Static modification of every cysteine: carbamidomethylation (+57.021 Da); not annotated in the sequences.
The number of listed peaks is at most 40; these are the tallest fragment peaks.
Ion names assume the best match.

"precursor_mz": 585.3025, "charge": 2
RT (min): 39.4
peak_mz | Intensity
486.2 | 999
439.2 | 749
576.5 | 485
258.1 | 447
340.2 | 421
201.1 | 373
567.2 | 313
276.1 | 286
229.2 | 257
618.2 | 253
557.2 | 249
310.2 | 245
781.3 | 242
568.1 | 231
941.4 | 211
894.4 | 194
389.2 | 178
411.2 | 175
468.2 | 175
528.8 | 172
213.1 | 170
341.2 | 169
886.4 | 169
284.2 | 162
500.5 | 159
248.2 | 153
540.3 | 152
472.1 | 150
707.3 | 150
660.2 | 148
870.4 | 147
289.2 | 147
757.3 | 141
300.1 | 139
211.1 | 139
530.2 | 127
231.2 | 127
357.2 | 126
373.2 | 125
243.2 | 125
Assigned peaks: a2+ (248.2) | b2-H2O+ (258.1) | b2+ (276.1) | y3+ (289.2) | b3+ (389.2) | parent-H2O++ (576.5) | y6+ (618.2) | y7+ (781.3) | y8+ (894.4)
Likeliest peptide: QFLYTLDGGR - highly likely
PTMs: none | Formula: C53H80N14O16 | Calculated mass: 1168.5877 Da | Error: +2.4 ppm | Matched intensity: 25% | Bonds covered: 4 of 9 | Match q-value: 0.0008 | Source protein: Probable acyl-CoA dehydrogenase YngJ (yngJ, O34421) | Position in protein: 235-244 | Stretches of unproven order: Q1-F2, T5-D7, G8-R10

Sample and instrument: Organism: Bacillus subtilis subsp. subtilis NCIB 3610 = ATCC 6051 = DSM 10. Experimental condition: strain: NCIB 3610; material: pellicle biofilm cells; time: 28 h. The proteins underwent trypsin digestion. Note that fragmentation was by HCD. Fragments were measured at unit resolution, so match them within 0.5 m/z.